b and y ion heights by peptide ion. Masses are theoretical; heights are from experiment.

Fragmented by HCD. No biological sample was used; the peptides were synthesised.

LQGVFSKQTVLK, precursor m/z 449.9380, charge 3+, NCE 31
  147.11; 999 = y1
  242.15; 485 = b2
  260.20; 682 = y2
  299.17; 116 = b3
  358.74; 45 = y6++
  359.27; 114 = y3
  398.24; 35 = b4
  402.25; 227 = y7++
  460.31; 233 = y4
  475.79; 704 = y8++
  525.32; 128 = y9++
  544.81; 121 = b10++
  545.31; 151 = b5
  553.83; 942 = y10++
  588.37; 373 = y5
  617.86; 264 = y11++
  716.47; 330 = y6
  803.50; 712 = y7
  950.57; 648 = y8
  1106.66; 36 = y10

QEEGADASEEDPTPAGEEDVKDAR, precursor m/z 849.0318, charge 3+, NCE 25
  175.12; 38 = y1
  246.16; 428 = y2
  258.11; 226 = b2
  294.68; 37 = y5++
  361.18; 44 = y3
  387.15; 90 = b3
  444.17; 54 = b4
  481.23; 37 = y8++
  489.28; 64 = y4
  509.74; 71 = y9++
  515.21; 51 = b5
  588.35; 72 = y5
  593.79; 999 = y11++
  630.24; 72 = b6
  644.31; 41 = y12++
  692.84; 739 = y13++
  701.27; 54 = b7
  703.37; 55 = y6
  750.35; 214 = y14++
  814.87; 202 = y15++
  879.39; 200 = y16++
  917.35; 37 = b9
  922.91; 651 = y17++
  958.43; 314 = y18++
  1015.94; 375 = y19++
  1018.48; 106 = y9
  1046.39; 39 = b10
  1051.46; 90 = y20++
  1079.97; 252 = y21++
  1089.52; 50 = y10
  1144.49; 250 = y22++
  1150.47; 39 = b22++
  1161.42; 110 = b11
  1186.57; 424 = y11
  1209.01; 42 = y23++
  1359.52; 61 = b13
  1384.67; 162 = y13

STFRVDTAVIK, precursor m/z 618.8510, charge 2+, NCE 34
  147.11; 482 = y1
  189.09; 44 = b2
  260.20; 281 = y2
  359.27; 28 = y3
  404.20; 50 = b7++
  439.72; 21 = b8++
  531.35; 46 = y5
  706.35; 230 = b6
  807.40; 132 = b7
  878.44; 756 = b8
  977.51; 999 = b9
  1090.59; 202 = b10

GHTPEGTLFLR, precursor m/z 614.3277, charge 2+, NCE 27
  175.12; 30 = y1
  195.09; 695 = b2
  288.20; 8 = y2
  296.14; 864 = b3
  393.19; 1 = b4
  397.20; 1 = b8++
  418.24; 3 = y7++
  435.27; 12 = y3
  466.76; 60 = y8++
  470.73; 1 = b9++
  517.29; 84 = y9++
  522.23; 8 = b5
  548.36; 8 = y4
  579.25; 1 = b6
  585.82; 14 = y10++
  649.40; 8 = y5
  680.30; 2 = b7
  706.42; 56 = y6
  793.38; 3 = b8
  835.47; 27 = y7
  932.52; 999 = y8
  940.45; 3 = b9
  1033.57; 254 = y9
  1053.54; 4 = b10

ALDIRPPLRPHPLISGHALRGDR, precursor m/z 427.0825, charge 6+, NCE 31
  175.12; 189 = y1
  185.13; 81 = b2
  275.49; 40 = y7+++
  294.49; 16 = y8+++
  323.51; 26 = y9+++
  344.20; 65 = y6++
  347.17; 21 = y3
  361.20; 34 = y10+++
  412.73; 50 = y7++
  422.92; 52 = b11+++
  431.25; 223 = y12+++
  441.24; 142 = y8++
  484.75; 759 = y9++
  541.30; 999 = y10++
  597.84; 351 = y11++
  631.36; 35 = y17+++
  633.88; 58 = b11++
  646.37; 84 = y12++
  663.71; 22 = y18+++

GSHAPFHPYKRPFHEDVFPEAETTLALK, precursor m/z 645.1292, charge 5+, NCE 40
  145.06; 37 = b2
  147.11; 377 = y1
  260.20; 270 = y2
  282.12; 999 = b3
  299.14; 48 = b6++
  331.23; 320 = y3
  353.16; 677 = b4
  367.67; 108 = b7++
  416.20; 23 = b8++
  444.32; 179 = y4
  488.27; 35 = y9++
  508.26; 19 = b13+++
  536.80; 114 = y10++
  545.37; 164 = y5
  596.96; 33 = b15+++
  597.28; 126 = b6
  635.30; 643 = b16+++
  646.41; 288 = y6
  668.33; 161 = b17+++
  688.35; 26 = b12++
  717.35; 45 = b18+++
  734.34; 170 = b7
  775.46; 138 = y7
  846.49; 202 = y8
  952.45; 161 = b16++
  975.54; 100 = y9
  1001.99; 54 = b17++
  1055.54; 47 = y27+++
  1072.59; 43 = y10

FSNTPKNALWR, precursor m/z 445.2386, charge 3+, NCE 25
  175.12; 26 = y1
  235.11; 87 = b2
  237.64; 5 = y3++
  273.16; 7 = y4++
  330.18; 6 = y5++
  338.18; 3 = b6++
  349.15; 6 = b3
  361.20; 100 = y2
  394.23; 15 = y6++
  395.20; 4 = b7++
  430.72; 9 = b8++
  442.76; 220 = y7++
  450.20; 18 = b4
  474.28; 65 = y3
  487.26; 3 = b9++
  493.28; 87 = y8++
  545.32; 58 = y4
  550.30; 302 = y9++
  593.82; 999 = y10++
  659.36; 74 = y5
  675.35; 9 = b6
  787.46; 9 = y6
  789.39; 13 = b7
  860.43; 25 = b8
  884.51; 82 = y7
  973.51; 2 = b9
  985.56; 5 = y8

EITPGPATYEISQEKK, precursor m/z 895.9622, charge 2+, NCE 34
  147.11; 226 = y1
  243.13; 525 = b2
  275.21; 382 = y2
  344.18; 103 = b3
  404.25; 200 = y3
  532.31; 107 = y4
  563.29; 49 = y9++
  598.81; 36 = y10++
  619.34; 576 = y5
  647.34; 580 = y11++
  675.85; 397 = y12++
  724.38; 999 = y13++
  732.43; 377 = y6
  774.90; 212 = y14++
  861.47; 440 = y7
  1024.53; 554 = y8
  1059.50; 35 = b10
  1125.58; 578 = y9
  1196.62; 300 = y10
  1293.67; 361 = y11
  1350.69; 434 = y12
  1447.74; 674 = y13

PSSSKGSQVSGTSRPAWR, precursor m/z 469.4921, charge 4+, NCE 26
  175.12; 22 = y1
  185.09; 56 = b2
  244.13; 8 = b5++
  316.16; 11 = b7++
  339.85; 10 = y9+++
  372.87; 11 = y10+++
  380.19; 17 = b8++
  429.72; 38 = b9++
  437.24; 9 = y7++
  449.56; 32 = b14+++
  463.57; 33 = y13+++
  465.75; 127 = y8++
  473.24; 21 = b10++
  487.25; 17 = b5
  506.27; 50 = y14+++
  509.26; 305 = y9++
  529.29; 40 = y4
  535.28; 46 = y15+++
  552.27; 12 = b12++
  558.80; 142 = y10++
  564.29; 420 = y16+++
  567.62; 9 = b17+++
  593.30; 999 = y17+++
  622.83; 29 = y11++
  666.34; 20 = y12++
  694.86; 114 = y13++
  758.90; 11 = y14++
  759.36; 24 = b8